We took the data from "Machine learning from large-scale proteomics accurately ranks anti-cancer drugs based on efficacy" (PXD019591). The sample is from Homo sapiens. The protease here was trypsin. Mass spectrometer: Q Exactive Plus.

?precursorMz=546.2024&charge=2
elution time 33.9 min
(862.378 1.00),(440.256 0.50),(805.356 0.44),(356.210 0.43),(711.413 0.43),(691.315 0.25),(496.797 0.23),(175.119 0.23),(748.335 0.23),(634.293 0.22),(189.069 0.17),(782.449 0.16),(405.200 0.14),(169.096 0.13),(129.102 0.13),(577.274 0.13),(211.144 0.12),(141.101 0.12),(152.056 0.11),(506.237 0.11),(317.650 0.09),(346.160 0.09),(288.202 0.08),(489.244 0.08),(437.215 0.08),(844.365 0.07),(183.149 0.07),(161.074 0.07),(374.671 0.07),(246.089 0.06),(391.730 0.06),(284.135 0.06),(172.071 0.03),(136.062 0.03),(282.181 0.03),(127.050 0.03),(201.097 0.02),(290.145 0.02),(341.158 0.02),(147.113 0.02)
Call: MGGGGGAS[Phospho]FDR
Estimated confidence: 99%
Formula: C40H63N14O18PS; Calculated mass: 1090.3903 Da; Intensity explained: 52%; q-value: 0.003; From protein: Heterogeneous nuclear ribonucleoprotein M (HNRNPM, P52272); Protein positions: 611-621; Neutral mass: 1090.390 Da; Cleavage: one end was not made by the enzyme; Order not fixed by the main ion series: M1-G2, G4-S8
Ion assignments: 161.074 -> a2 | 172.071 -> internal GGG | 175.119 -> y1 | 189.069 -> b2 | 246.089 -> b3 | 290.145 -> y2 | 317.650 -> y6-H3PO4²⁺ | 346.160 -> y7-H3PO4²⁺ | 374.671 -> y8-H3PO4²⁺ | 437.215 -> y3 | 506.237 -> y4-H3PO4 | 577.274 -> y5-H3PO4 | 634.293 -> y6-H3PO4 | 691.315 -> y7-H3PO4 | 748.335 -> y8-H3PO4 | 805.356 -> y9-H3PO4 | 862.378 -> y10-H3PO4